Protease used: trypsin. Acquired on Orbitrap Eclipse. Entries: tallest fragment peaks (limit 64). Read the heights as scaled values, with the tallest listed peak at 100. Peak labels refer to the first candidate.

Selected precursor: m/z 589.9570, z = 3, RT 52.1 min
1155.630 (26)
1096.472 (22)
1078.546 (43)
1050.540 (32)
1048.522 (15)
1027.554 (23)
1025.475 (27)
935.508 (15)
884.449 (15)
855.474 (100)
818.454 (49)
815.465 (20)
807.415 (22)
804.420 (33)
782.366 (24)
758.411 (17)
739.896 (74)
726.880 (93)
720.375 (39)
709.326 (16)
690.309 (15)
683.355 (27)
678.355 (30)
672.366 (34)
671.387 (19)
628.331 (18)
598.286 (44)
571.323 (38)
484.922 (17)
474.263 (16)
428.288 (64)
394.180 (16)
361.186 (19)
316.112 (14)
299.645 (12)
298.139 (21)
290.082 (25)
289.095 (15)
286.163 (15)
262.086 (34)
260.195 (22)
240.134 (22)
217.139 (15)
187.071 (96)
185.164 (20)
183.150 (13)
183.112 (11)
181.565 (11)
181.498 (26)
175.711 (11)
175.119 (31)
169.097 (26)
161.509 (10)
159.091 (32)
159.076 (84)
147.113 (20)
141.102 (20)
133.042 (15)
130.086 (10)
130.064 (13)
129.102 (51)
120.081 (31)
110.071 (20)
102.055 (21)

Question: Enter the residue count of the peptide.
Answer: 15 amino acid residues.

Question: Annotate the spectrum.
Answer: y1 +R (175.119) | y3 +GE (361.186) | y4 +I (474.263) | y5 +P (571.323) | y5^2+ (286.163) | y6 +T (672.366) | y8 +PD (884.449) | y10 +PP (1078.546) | y12^2+ +MR (683.355) | y13^2+ +L (739.896) | y14^2+ +E (804.420) | b2 +C(cam)E (290.082) | b5 +LMR (690.309) | b6^2+ +P (394.180) | b9 +PPD (1096.472) | a1 (133.042) | a2 (262.086) | imm(E) (102.055)

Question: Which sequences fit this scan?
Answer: C(cam)ELMRPPPDTPIGER, confident, 99%
Further peaks fit a co-eluting peptide: DAEPAEKGDPSGWPALK, 3+, precursor 589.96. Ions: y1 (147.113) | b2 (187.071) | y2 (260.195) | b3 (316.112) | y4 (428.288) | y6 (671.387) | y8 (855.474)